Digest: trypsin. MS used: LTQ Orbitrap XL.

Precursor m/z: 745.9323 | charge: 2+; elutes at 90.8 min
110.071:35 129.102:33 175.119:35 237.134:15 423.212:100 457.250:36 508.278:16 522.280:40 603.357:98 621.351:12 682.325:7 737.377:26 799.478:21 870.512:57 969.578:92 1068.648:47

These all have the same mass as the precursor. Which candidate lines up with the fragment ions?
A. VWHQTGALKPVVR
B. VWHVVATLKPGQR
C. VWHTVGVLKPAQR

B. Looking at matched b and y ions, we get 4 for A, 10 for B and 4 for C.

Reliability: 99%
Peak identities:
ion	m/z
Imm-H	110.071
y1	175.119
internal HV	237.134
b3	423.212
y4	457.250
b4	522.280
y11^2	603.357
b5	621.351
y7	799.478
y8	870.512
y9	969.578
y10	1068.648